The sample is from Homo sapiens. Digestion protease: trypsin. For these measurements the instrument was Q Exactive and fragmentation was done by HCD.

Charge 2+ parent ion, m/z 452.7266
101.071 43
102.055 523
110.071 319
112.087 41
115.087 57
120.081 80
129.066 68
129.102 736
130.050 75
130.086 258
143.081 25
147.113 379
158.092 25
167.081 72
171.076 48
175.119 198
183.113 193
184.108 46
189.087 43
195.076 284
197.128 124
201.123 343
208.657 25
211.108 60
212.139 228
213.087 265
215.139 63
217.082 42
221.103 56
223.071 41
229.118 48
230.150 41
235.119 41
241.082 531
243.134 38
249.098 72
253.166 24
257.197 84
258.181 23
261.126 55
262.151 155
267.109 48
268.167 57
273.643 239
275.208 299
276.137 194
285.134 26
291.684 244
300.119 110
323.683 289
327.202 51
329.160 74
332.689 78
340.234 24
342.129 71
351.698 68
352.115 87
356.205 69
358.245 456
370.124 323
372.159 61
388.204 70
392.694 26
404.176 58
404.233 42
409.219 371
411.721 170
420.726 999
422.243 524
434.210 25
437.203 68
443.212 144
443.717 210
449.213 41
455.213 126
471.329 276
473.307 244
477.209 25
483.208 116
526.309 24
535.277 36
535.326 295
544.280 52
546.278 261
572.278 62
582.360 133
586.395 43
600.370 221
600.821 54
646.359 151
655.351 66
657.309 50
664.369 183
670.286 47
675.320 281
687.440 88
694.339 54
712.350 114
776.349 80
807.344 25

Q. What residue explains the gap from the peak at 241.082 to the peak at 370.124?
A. The gap amounts to 129.042; the matching residue is glutamate (E) at residue mass 129.043.

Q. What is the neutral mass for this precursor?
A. The neutral mass is 903.439 Da, from (m/z − 1.00728) × 2.

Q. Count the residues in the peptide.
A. 7 amino acid residues.

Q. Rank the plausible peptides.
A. [-17.0265]-QEEIM[+15.9949]KK, 0.99

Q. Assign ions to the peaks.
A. 101.07 (Imm-Q), 102.06 (Imm-E), 129.10 (y1-H2O), 130.09 (y1-NH3), 147.11 (y1), 213.09 (a2), 223.07 (b2-H2O), 241.08 (b2), 257.20 (y2-H2O), 258.18 (y2-NH3), 268.17 (y4++), 275.21 (y2), 323.68 (y5-H2O++), 332.69 (y5++), 342.13 (a3), 352.12 (b3-H2O), 358.25 (y3-CH4SO), 370.12 (b3), 388.20 (y6-H2O++), 404.23 (y3-H2O), 420.73 (prec-CH4SO++), 422.24 (y3), 443.72 (prec-H2O++), 455.21 (a4), 471.33 (y4-CH4SO), 483.21 (b4), 535.33 (y4), 600.37 (y5-CH4SO), 646.36 (y5-H2O), 664.37 (y5), 694.34 (b6-CH4SO)

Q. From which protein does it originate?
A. Caveolae-associated protein 4 (CAVIN4, Q5BKX8), residues 121 to 127.